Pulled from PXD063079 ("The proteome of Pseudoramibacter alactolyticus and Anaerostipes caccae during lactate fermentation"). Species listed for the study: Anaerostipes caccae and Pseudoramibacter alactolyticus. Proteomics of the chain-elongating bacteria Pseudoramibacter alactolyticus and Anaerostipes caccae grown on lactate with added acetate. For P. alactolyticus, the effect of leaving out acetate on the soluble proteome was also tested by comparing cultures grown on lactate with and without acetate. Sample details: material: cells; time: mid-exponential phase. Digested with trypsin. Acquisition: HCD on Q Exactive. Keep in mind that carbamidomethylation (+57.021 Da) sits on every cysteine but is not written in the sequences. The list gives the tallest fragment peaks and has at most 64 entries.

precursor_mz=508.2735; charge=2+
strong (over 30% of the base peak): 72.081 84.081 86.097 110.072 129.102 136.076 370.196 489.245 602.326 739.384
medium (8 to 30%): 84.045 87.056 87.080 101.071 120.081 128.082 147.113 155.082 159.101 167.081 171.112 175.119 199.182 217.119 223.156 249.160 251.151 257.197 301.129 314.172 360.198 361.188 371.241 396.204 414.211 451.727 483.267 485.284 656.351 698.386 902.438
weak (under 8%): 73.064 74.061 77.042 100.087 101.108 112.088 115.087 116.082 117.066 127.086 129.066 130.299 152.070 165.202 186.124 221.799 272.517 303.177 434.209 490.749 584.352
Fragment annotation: y1 +R = 175.119, y3 +QG = 360.198, y4 +E = 489.245, y5 +L = 602.326, y6 +H = 739.384, y6^2 = 370.196, y7 +Y = 902.438, y7^2 = 451.727, b3 +LYH = 414.211, y6-H2O^2 = 361.188, b3-H2O = 396.204, a2 = 249.160, int(HL-CO) = 223.156, int(HL) = 251.151, int(YH) = 301.129, Imm-E-H2O = 84.045, Imm-L/I = 86.097, Imm-Q = 101.071, Imm-H = 110.072, Imm-R-NH3 = 112.088, Imm-Y = 136.076
Proposed peptides: {"LYHLEQGR": "99%"}
Mods: none
Chemical formula: C45H70N14O13
Calculated monoisotopic mass: 1014.5247 Da
Share of listed intensity explained: 58%
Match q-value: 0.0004
From protein: Dihydroorotase (pyrC, B0MGI9)
Observed mass: 1014.532 Da
Order not shown by the fragments: Q6-G7